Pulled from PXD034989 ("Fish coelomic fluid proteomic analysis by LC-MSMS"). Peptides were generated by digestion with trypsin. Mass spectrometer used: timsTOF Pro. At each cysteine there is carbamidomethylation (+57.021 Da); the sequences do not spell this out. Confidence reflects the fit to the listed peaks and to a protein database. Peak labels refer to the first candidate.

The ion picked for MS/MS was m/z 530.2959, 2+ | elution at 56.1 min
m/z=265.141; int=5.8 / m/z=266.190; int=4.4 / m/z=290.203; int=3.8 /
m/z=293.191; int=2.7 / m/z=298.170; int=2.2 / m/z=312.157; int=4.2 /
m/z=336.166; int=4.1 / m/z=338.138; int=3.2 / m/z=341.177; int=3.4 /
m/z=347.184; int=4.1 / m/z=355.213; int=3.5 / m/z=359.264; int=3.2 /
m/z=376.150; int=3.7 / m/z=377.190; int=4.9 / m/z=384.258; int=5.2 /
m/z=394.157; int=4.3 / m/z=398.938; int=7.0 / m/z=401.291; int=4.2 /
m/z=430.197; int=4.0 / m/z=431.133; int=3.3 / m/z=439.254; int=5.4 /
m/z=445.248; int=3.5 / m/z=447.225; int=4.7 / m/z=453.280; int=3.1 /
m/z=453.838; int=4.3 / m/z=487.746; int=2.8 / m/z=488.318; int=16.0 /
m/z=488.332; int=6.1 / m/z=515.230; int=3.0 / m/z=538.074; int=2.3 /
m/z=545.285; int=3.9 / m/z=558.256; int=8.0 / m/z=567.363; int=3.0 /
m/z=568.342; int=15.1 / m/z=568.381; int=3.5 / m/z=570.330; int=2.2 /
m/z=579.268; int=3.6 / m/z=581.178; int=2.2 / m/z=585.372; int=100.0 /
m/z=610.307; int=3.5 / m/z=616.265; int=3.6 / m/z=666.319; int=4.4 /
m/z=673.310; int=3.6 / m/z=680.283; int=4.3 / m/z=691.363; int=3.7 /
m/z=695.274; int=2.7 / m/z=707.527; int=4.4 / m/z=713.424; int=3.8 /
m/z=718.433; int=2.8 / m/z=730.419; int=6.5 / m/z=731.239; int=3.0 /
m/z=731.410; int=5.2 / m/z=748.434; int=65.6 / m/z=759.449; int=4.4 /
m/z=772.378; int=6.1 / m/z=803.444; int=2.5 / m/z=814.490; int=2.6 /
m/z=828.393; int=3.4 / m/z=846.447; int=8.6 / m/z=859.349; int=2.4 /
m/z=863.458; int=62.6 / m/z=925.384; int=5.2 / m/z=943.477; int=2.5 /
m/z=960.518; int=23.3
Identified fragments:
- y3, 401.291
- y4, 488.318
- y5, 585.372
- y5++, 293.191
- y6, 748.434
- y7, 863.458
- y8, 960.518
- b3, 312.157
- b7, 772.378
- y3-NH3, 384.258
- y5-H2O, 567.363
- y5-NH3, 568.342
- y6-H2O, 730.419
- y6-NH3, 731.410
- y7-NH3, 846.447
- y8-NH3, 943.477
- PDY internal, 376.150
Putative peptide: VPDYPSLLR - 0.99
Modifications: none; Calculated monoisotopic mass: 1058.5760 Da; Precursor mass error: +1.1 ppm; Explained intensity: 65%; Bonds covered: 7 of 8; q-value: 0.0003; Neutral mass: 1058.577 Da; Residues the ladder does not order: L8-R9